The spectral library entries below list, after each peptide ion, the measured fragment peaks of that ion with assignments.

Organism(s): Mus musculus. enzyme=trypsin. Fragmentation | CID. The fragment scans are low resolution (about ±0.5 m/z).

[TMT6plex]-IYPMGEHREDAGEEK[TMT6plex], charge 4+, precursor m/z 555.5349
187.03 24
229.08 22
230.15 69
244.18 82
302.25 55
308.67 18
331.14 25
343.23 18
346.15 20
358.11 21
359.11 63
365.86 58
375.08 19
376.23 354 y1
377.27 43 y1 isotope
398.19 27
427.95 40
433.80 93 y9^3
448.32 21
453.93 51
457.23 95
459.17 25
460.33 20
463.05 18
476.11 17
477.18 46
486.54 353 b10^3
487.25 84 y2-18
488.07 69
489.34 43
495.97 113 y11^3
500.84 18
503.26 120
505.18 416 y2
506.22 313
507.20 46
510.20 97 b11^3
519.98 103
523.06 21
523.75 33
524.87 19
526.46 30
529.23 286 b7^2 or b12^3
529.94 48
533.68 77
538.26 36
546.63 223
547.38 47
549.38 48
550.98 419 p-18^4
563.04 122
566.38 48
572.29 999 b13^3 or y13^3
579.74 22
581.74 50
605.98 54
607.07 24
609.33 123
610.33 26
615.25 770 b14^3
616.28 29
621.29 41
623.13 65
624.17 75
626.29 30
634.10 38
635.08 26
640.11 23
641.53 46
650.11 104 y9^2
650.80 52
652.46 26
688.02 38
691.22 38 y4
691.99 17
714.69 25
715.30 37
729.19 62
734.07 116
735.23 26
743.30 429 y11^2
752.22 60
753.31 102
762.08 62
764.91 161 b11^2
790.94 23
793.34 185 b12^2
794.66 20
808.64 39
809.53 17
857.81 244 b13^2 or y13^2
882.09 86
920.18 77
936.36 17
952.26 18
953.15 126
954.17 118
955.05 81
956.20 113
957.22 38
Conf.: 0.99

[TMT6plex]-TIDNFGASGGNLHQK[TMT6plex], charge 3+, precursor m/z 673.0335
230.14 45
321.19 96 y3^2
345.22 59
376.30 246 y1
377.35 47 y1 isotope
410.79 38
439.15 34
444.28 30 b2
460.17 344
461.24 34
463.52 46
473.24 145
474.48 88
486.21 57
487.20 50
491.90 63 y7^2
504.28 420 y2
505.10 46 y2 isotope
509.30 32
518.13 29
528.97 30
532.00 29
535.20 132 y8^2
547.29 91
559.36 188 b3
564.92 50
570.84 59 y9^2
574.31 55
575.15 96 b10^2
586.28 322
587.48 67
593.95 32
599.71 74
607.78 223
616.70 116
620.42 66
623.17 134
637.71 434
641.33 482 y3
645.25 27
645.99 36
646.73 36
648.50 37
651.54 52
652.51 53
654.91 104
657.40 54
658.21 71
659.10 44
661.23 236
662.62 75
664.16 335
666.01 28
667.23 999 p-18^3
668.44 38
688.78 153 b12^2
729.94 243 y12^2
735.10 32
743.17 76
743.77 32
748.22 29
754.32 48
755.14 27
757.48 327 b13^2
759.22 416
760.39 39
765.68 29
770.34 53
771.54 27
787.36 31 y13^2
798.38 102
803.95 27
814.22 62
820.24 64
821.40 196 b14^2
830.45 26
843.83 36
870.28 27
872.26 117
877.48 34 b6
878.42 29
885.42 211
886.39 57
930.38 144 b7-18
931.39 78
932.08 45
948.46 130 b7
949.45 32 b7 isotope
982.48 50 y7
1000.52 31
1016.30 34
1017.06 30
1035.51 46 b8
1187.61 52
1189.32 28
1190.52 62
1232.45 44
1263.74 39
1376.50 105
1377.44 30
Conf.: 0.99